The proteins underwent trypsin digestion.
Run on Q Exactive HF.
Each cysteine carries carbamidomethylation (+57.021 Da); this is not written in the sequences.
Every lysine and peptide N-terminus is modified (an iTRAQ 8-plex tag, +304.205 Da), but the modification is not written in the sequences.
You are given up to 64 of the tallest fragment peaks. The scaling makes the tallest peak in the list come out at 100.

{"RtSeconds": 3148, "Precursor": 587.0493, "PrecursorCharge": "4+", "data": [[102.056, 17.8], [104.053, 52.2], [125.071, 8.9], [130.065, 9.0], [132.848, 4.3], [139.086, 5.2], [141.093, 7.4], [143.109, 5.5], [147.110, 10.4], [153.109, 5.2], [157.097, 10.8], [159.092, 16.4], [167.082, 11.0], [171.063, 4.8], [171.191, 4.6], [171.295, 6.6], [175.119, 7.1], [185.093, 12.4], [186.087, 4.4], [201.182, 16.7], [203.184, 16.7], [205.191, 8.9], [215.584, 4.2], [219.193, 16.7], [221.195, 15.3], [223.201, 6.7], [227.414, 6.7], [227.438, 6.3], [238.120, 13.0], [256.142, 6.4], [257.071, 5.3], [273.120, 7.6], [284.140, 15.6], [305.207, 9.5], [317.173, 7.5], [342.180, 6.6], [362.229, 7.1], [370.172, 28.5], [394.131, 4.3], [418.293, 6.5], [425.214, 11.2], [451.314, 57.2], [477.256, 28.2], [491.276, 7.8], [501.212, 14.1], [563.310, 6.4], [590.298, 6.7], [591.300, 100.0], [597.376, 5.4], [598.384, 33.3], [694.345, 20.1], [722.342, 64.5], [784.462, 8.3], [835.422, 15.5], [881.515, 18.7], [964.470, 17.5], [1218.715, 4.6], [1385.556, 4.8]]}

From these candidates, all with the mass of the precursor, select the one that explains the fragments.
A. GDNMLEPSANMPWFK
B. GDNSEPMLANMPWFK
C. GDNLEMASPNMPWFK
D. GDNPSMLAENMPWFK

Option A.

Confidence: 0.99
Annotation:
* 451.314 = y1
* 598.384 = y2
* 784.462 = y3
* 881.515 = y4
* 362.229 = b1
* 477.256 = b2
* 591.300 = b3
* 722.342 = b4
* 835.422 = b5
* 964.470 = b6
* 563.310 = a3
* 694.345 = a4
* 157.097 = int. PS-28
* 167.082 = int. PS-18
* 185.093 = int. PS
* 186.087 = int. AN
* 256.142 = int. PW-28
* 273.120 = int. SAN
* 284.140 = int. PW
* 370.172 = int. PSAN
* 501.212 = int. PSANM
* 102.056 = immonium E
* 104.053 = immonium M
* 159.092 = immonium W